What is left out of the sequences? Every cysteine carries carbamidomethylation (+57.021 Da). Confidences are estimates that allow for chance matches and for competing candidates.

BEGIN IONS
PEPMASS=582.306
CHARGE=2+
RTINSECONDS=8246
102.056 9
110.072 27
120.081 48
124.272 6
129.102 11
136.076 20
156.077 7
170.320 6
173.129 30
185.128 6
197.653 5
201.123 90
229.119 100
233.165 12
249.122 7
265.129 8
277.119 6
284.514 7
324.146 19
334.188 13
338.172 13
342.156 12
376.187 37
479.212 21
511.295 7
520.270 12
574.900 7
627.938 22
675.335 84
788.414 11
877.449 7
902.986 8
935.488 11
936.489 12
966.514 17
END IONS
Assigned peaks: 102.056 = imm. E, 110.072 = imm. H, 120.081 = imm. F, 156.077 = y1, 201.123 = a2, 229.119 = b2, 249.122 = EF-CO internal, 277.119 = EF internal, 324.146 = y2-H2O, 334.188 = PVH internal, 338.172 = y5 2+, 342.156 = y2, 376.187 = b3, 479.212 = y3, 520.270 = PVHW internal, 675.335 = y5, 788.414 = y6, 935.488 = y7, 936.489 = y7 iso1
Best candidate: VEFLPVHWH [confident, 99%]
Formula: C58H78N14O12
Bond coverage: 6 of 8
Species: Homo sapiens
Observed mass: 1162.597 Da
Order not shown by the fragments: V1-E2, P5-V6

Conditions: Sample species: Homo sapiens. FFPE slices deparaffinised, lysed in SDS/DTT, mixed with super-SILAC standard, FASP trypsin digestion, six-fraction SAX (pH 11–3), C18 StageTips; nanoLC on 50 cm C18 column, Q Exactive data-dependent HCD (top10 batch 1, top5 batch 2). Recorded for this sample: material: formalin-fixed paraffin-embedded tumor tissue; clinical group: diffuse large B-cell lymphoma; mixed: patient tumor and super-SILAC cell line standard; extract: tryptic peptides, strong anion exchange fractionation. Acquired with HCD fragmentation.